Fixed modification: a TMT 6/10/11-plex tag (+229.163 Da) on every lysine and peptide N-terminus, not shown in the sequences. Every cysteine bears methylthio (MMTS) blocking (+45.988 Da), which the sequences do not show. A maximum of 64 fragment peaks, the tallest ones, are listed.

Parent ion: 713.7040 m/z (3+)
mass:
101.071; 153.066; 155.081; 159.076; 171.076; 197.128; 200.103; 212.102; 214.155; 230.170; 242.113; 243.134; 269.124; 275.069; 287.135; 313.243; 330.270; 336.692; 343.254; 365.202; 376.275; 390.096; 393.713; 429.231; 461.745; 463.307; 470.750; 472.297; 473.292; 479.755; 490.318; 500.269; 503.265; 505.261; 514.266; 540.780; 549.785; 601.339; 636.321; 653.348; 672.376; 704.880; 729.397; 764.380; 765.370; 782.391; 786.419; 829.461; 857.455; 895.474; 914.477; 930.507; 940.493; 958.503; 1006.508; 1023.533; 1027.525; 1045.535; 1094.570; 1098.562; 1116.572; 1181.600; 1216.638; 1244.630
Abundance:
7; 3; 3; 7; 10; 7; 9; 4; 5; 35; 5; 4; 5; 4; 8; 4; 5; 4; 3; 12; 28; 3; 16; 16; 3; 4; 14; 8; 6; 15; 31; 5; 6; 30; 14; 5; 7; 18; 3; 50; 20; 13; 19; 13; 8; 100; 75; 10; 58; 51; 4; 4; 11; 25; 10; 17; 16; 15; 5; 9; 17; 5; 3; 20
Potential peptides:
#1 LEEAGGATSAQIEM[Dioxidation]NK (90%)
Modified residues: dioxidation on M14 | Monoisotopic mass: 2138.0931 Da | Precursor error: -1.4 ppm | Intensity explained: 77% | Bond coverage: 15 of 15 | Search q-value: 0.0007 | Observed mass: 2138.090 Da
Matched peaks:
| m/z | ion |
|---|---|
| 101.07 | Imm-Q |
| 159.08 | int(SA) |
| 200.10 | int(AQ) |
| 230.17 | whole tag |
| 243.13 | int(IE) |
| 269.12 | int(SAQ-H2O) |
| 287.14 | int(SAQ) |
| 343.25 | b1+ |
| 376.28 | y1+ |
| 472.30 | b2+ |
| 473.29 | y2-NH3+ |
| 490.32 | y2+ |
| 503.27 | y6-H2O++ |
| 601.34 | b3+ |
| 636.32 | y3-NH3+ |
| 653.35 | y3+ |
| 672.38 | b4+ |
| 729.40 | b5+ |
| 764.38 | y4-H2O+ |
| 765.37 | y4-NH3+ |
| 782.39 | y4+ |
| 786.42 | b6+ |
| 829.46 | a7+ |
| 857.46 | b7+ |
| 895.47 | y5+ |
| 930.51 | a8+ |
| 940.49 | b8-H2O+ |
| 958.50 | b8+ |
| 1006.51 | y6-NH3+ |
| 1023.53 | y6+ |
| 1027.53 | b9-H2O+ |
| 1045.54 | b9+ |
| 1094.57 | y7+ |
| 1098.56 | b10-H2O+ |
| 1116.57 | b10+ |
| 1181.60 | y8+ |
| 1216.64 | a11+ |
| 1244.63 | b11+ |

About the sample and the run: The origin of the sample is Mus musculus. Sample conditions: strain: C57BL/6J; material: quadriceps muscle; extract: TiO2 phosphopeptide enrichment (acetyl-lysine flow-through); sex: female; mixed groups: young, aged, aged + Corylin, pooled reference. The sample was digested using trypsin. The data come from Orbitrap Fusion Lumos.